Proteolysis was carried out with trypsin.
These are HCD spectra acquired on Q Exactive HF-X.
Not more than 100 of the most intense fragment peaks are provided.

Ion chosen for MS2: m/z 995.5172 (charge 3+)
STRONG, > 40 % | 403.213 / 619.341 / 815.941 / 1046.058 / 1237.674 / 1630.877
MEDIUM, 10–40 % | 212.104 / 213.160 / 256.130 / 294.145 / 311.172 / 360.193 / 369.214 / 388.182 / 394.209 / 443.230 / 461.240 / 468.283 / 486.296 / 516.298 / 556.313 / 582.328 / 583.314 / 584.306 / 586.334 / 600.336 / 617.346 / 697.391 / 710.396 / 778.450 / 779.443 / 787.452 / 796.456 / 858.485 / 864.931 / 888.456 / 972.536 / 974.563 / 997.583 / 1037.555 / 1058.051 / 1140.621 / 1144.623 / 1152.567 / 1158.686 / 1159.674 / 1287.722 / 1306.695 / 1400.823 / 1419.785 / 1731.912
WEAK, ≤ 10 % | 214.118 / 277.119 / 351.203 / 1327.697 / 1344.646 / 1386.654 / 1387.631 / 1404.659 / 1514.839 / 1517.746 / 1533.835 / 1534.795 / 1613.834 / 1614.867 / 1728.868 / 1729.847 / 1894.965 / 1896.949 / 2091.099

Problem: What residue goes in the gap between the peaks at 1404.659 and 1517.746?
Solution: The interval measures 113.087 and matches leucine or isoleucine (L/I), residue mass 113.084.

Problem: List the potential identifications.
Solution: VLSSVNPVPVYTPNLS[Phospho]PPANAGITLPMR
Confidence: 0.99

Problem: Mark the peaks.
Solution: 212.104 (internal NP), 213.160 (b2), 214.118 (internal VN), 311.172 (internal VNP), 360.193 (internal PVY), 369.214 (b4-18), 388.182 (internal SSVN), 403.213 (y3), 443.230 (internal TLPM), 461.240 (internal PVYT), 468.283 (b5-18), 486.296 (b5), 516.298 (y4), 556.313 (internal PVPVY), 582.328 (b6-18), 583.314 (b6-17), 600.336 (b6), 617.346 (y5), 619.341 (y12^2), 697.391 (b7), 710.396 (y14-98^2), 778.450 (b8-18), 787.452 (y7), 796.456 (b8), 815.941 (y16-98^2), 858.485 (y8), 864.931 (y16^2), 972.536 (y9), 974.563 (b10-18), 1046.058 (y20-98^2), 1140.621 (y11), 1237.674 (y12), 1306.695 (y13-98), 1386.654 (y13-18), 1404.659 (y13), 1419.785 (y14-98), 1517.746 (y14), 1533.835 (y15-98), 1630.877 (y16-98), 1728.868 (y16), 1729.847 (b16-18), 1731.912 (y17-98), 2091.099 (y20-98)